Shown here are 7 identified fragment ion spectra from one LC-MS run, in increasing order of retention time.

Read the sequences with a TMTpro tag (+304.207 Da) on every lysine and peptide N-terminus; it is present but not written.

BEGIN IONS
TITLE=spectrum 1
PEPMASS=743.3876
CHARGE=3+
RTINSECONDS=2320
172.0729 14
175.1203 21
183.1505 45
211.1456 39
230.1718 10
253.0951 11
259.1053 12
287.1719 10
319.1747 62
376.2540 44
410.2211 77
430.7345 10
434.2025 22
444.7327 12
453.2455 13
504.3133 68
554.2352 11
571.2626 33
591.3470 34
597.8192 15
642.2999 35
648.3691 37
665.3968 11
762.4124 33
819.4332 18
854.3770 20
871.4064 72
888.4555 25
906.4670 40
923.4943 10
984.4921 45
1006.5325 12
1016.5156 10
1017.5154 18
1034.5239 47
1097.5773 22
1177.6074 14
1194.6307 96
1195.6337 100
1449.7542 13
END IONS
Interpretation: AQSGNGSQPLLQTAHDSGR (prob. 99%)
Matched intensity: 85% | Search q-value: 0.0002 | Source protein: Protein sprouty homolog 2 (Spry2, Q9QXV8) | Species: Mus musculus | Precursor neutral mass: 2227.141 Da
Fragment ions:
- 175.1203: y1
- 319.1747: y3
- 434.2025: y4
- 571.2626: y5
- 642.2999: y6
- 871.4064: y8
- 984.4921: y9
- 1097.5773: y10
- 1194.6307: y11
- 597.8192: y11^2
- 376.2540: b1
- 504.3133: b2
- 591.3470: b3
- 648.3691: b4
- 762.4124: b5
- 819.4332: b6
- 906.4670: b7
- 1034.5239: b8
- 554.2352: y5-NH3
- 854.3770: y8-NH3
- 1177.6074: y11-NH3
- 888.4555: b7-H2O
- 1016.5156: b8-H2O
- 1006.5325: a8
- 172.0729: internal GN
- 183.1505: internal PL-CO
- 211.1456: internal PL
- 253.0951: internal HD
- 259.1053: internal SGN
- 1195.6337: y11 13C

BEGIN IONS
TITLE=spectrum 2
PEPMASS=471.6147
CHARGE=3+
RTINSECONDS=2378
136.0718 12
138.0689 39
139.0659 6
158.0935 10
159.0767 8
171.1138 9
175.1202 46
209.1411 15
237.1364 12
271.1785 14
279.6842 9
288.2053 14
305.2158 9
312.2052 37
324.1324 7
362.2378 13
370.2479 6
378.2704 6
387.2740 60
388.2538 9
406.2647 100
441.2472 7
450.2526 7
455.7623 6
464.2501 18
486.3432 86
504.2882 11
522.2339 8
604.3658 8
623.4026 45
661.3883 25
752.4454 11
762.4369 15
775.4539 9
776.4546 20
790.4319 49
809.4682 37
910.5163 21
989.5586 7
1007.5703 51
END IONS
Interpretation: TPTGEHVVLR (prob. 99%)
Matched intensity: 84% | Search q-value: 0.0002 | Source protein: FAD-dependent oxidoreductase domain-containing protein 1 (Foxred1, Q3TQB2) | Species: Mus musculus | Precursor neutral mass: 1411.822 Da
Fragment ions:
- 175.1202: y1
- 288.2053: y2
- 387.2740: y3
- 486.3432: y4
- 623.4026: y5
- 312.2052: y5^2
- 752.4454: y6
- 809.4682: y7
- 910.5163: y8
- 455.7623: y8^2
- 1007.5703: y9
- 504.2882: y9^2
- 406.2647: b1
- 604.3658: b3
- 661.3883: b4
- 790.4319: b5
- 464.2501: b6^2
- 158.0935: y1-NH3
- 271.1785: y2-NH3
- 370.2479: y3-NH3
- 989.5586: y9-H2O
- 378.2704: a1
- 762.4369: a5
- 159.0767: internal TG
- 209.1411: internal HV-CO
- 237.1364: internal HV
- 324.1324: internal GEH
- 522.2339: internal PTGEH
- 305.2158: whole tag

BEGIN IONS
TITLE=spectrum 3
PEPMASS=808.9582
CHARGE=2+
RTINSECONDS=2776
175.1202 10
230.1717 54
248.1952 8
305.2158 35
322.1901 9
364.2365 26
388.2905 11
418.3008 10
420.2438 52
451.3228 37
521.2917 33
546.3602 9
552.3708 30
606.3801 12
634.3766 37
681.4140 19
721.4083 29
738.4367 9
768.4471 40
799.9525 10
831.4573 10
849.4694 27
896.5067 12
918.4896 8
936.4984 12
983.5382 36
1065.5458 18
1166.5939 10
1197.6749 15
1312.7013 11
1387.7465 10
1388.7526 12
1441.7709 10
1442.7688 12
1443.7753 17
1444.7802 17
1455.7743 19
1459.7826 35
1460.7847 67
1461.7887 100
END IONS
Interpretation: DTLSQSETK (prob. 99%)
Matched intensity: 51% | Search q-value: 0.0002 | Source protein: Nucleoprotein TPR (Tpr, F6ZDS4) | Species: Mus musculus | Precursor neutral mass: 1615.902 Da
Fragment ions:
- 451.3228: y1
- 552.3708: y2
- 681.4140: y3
- 768.4471: y4
- 896.5067: y5
- 983.5382: y6
- 1197.6749: y8
- 420.2438: b1
- 521.2917: b2
- 634.3766: b3
- 721.4083: b4
- 849.4694: b5
- 936.4984: b6
- 1065.5458: b7
- 1166.5939: b8
- 831.4573: b5-H2O
- 918.4896: b6-H2O
- 606.3801: a3
- 799.9525: precursor-H2O^2
- 305.2158: whole tag

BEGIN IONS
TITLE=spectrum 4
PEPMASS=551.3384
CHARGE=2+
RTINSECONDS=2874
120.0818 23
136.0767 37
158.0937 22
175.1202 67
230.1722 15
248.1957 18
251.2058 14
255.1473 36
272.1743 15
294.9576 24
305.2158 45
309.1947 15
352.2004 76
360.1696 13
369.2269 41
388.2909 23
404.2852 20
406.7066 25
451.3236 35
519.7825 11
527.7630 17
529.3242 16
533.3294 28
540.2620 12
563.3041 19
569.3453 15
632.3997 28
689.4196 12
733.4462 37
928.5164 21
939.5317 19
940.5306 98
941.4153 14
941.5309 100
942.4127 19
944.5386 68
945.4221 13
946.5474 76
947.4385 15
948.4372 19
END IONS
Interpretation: VEVTPPR (prob. 99%)
Matched intensity: 35% | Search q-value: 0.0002 | Source protein: Msx2-interacting protein (Spen, A2ADB0) | Species: Mus musculus | Precursor neutral mass: 1100.662 Da
Fragment ions:
- 175.1202: y1
- 272.1743: y2
- 369.2269: y3
- 569.3453: y5
- 404.2852: b1
- 533.3294: b2
- 632.3997: b3
- 733.4462: b4
- 158.0937: y1-NH3
- 255.1473: y2-NH3
- 352.2004: y3-NH3
- 305.2158: whole tag

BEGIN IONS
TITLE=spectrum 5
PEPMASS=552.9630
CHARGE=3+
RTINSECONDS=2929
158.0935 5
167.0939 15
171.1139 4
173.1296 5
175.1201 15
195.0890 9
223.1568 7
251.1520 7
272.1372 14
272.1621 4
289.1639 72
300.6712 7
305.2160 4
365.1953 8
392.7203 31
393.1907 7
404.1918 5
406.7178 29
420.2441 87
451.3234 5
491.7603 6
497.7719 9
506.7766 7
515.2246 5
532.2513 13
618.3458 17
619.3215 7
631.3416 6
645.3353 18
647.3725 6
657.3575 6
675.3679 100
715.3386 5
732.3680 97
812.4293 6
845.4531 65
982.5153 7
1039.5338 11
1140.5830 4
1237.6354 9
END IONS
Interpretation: DPTGHLSLQDNR (prob. 99%)
Matched intensity: 91% | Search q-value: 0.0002 | Source protein: Alpha-mannosidase 2C1 (Man2c1, Q91W89) | Species: Mus musculus | Precursor neutral mass: 1655.867 Da
Fragment ions:
- 175.1201: y1
- 289.1639: y2
- 404.1918: y3
- 532.2513: y4
- 645.3353: y5
- 732.3680: y6
- 845.4531: y7
- 982.5153: y8
- 491.7603: y8^2
- 1039.5338: y9
- 1140.5830: y10
- 1237.6354: y11
- 619.3215: y11^2
- 420.2441: b1
- 618.3458: b3
- 675.3679: b4
- 812.4293: b5
- 406.7178: b5^2
- 506.7766: b7^2
- 158.0935: y1-NH3
- 272.1372: y2-NH3
- 515.2246: y4-NH3
- 715.3386: y6-NH3
- 657.3575: b4-H2O
- 497.7719: b7-H2O^2
- 647.3725: a4
- 167.0939: internal GH-CO
- 195.0890: internal GH
- 223.1568: internal HL-CO
- 251.1520: internal HL
- 393.1907: internal PTGH
- 305.2160: whole tag

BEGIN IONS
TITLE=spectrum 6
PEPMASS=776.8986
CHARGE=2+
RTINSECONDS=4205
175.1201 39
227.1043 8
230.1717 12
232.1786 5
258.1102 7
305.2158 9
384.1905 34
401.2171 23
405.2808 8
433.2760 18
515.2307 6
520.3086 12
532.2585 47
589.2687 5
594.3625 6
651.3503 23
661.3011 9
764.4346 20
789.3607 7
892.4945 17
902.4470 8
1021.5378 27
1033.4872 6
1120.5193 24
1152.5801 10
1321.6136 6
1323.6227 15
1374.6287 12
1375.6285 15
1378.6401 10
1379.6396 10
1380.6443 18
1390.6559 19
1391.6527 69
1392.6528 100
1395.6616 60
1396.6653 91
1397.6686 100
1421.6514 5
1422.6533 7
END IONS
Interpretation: QSMLQEMPER (prob. 99%)
Matched intensity: 37% | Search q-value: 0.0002 | Source protein: Ubiquinol-cytochrome-c reductase complex assembly factor 3 (Uqcc3, Q8K2T4) | Species: Mus musculus | Precursor neutral mass: 1551.783 Da
Fragment ions:
- 175.1201: y1
- 401.2171: y3
- 532.2585: y4
- 661.3011: y5
- 789.3607: y6
- 902.4470: y7
- 1033.4872: y8
- 1120.5193: y9
- 433.2760: b1
- 520.3086: b2
- 651.3503: b3
- 764.4346: b4
- 892.4945: b5
- 1021.5378: b6
- 1152.5801: b7
- 384.1905: y3-NH3
- 515.2307: y4-NH3
- 405.2808: a1
- 305.2158: whole tag

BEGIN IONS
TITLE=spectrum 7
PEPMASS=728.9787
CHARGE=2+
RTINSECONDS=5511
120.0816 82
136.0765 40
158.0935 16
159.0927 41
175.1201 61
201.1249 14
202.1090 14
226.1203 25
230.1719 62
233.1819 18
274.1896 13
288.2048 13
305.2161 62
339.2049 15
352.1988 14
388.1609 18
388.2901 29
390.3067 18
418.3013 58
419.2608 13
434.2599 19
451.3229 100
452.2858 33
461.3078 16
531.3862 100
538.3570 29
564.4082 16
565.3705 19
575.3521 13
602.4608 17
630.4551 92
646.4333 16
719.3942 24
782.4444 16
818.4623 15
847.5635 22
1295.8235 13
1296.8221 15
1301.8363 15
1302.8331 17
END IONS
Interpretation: FISQLLK (prob. 90%)
Matched intensity: 25% | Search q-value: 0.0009 | Source protein: Serine/threonine-protein phosphatase 6 regulatory subunit 2 (Ppp6r2, Q8R3Q2) | Species: Mus musculus | Precursor neutral mass: 1455.943 Da
Fragment ions:
- 451.3229: y1
- 564.4082: y2
- 452.2858: b1
- 565.3705: b2
- 120.0816: imm. F
- 305.2161: whole tag

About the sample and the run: The sample material stems from Mus musculus. Tissue fractions separated on short gels, in-gel trypsin digestion, TMT 18-plex labelling, pooling, basic pH RP offline fractionation, then nano C18 RP LC-MS/MS (90 min) on Orbitrap Exploris 480 in data-dependent HCD mode. Sample details: run type: fraction series; material: cerebellum; fraction: 54. Digestion of the proteins employed trypsin. Data were collected with HCD fragmentation on Orbitrap Exploris 480.